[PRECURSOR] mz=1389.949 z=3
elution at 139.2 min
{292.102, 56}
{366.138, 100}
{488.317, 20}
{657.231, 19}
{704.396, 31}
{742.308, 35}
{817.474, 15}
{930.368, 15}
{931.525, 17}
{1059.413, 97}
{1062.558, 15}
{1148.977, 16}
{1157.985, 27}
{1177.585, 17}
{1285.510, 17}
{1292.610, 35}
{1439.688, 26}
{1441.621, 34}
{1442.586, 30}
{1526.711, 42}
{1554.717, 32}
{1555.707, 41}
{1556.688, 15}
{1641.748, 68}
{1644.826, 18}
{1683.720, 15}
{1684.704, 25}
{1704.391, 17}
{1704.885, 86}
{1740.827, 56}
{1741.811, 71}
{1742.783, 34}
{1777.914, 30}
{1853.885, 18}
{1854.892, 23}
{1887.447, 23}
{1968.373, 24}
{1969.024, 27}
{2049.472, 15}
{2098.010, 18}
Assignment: SRDNGPDGMEPEGVIESNWNEIVDSFDDMNLSESLLR selected as M+1
Confidence in the match: 35%
Alternative assignments: SRDNGPDGMEPEGVIESN(deam)WNEIVDSFDDMNLSESLLR, probability 20%; SRDNGPDGMEPEGVIESNWN(deam)EIVDSFDDMNLSESLLR, probability 10%
Precursor neutral mass: 4166.825 Da (M+1 peak)
Peak labels under the best match:
488.317 → y4
704.396 → y6
817.474 → y7
931.525 → y8
1062.558 → y9
1177.585 → y10
1292.610 → y11
1439.688 → y12
1526.711 → y13
1641.748 → y14
1853.885 → y16
1554.717 → y27++
742.308 → b7
930.368 → b9
1059.413 → b10
1285.510 → b12
1683.720 → b16
1148.977 → b21-NH3++
1854.892 → y16 13C

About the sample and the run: This sample is of Cricetulus griseus origin. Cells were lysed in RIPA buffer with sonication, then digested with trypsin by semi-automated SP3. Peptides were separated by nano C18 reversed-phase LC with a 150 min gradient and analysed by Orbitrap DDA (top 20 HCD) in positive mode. Sample details: strain: CHO-K1 (monoclonal antibody producing); material: cells; medium: SFM-II; treatment: temperature shift to 31 °C. The peptides result from digestion with trypsin. Instrument used: Orbitrap Eclipse. Fragmentation used: HCD.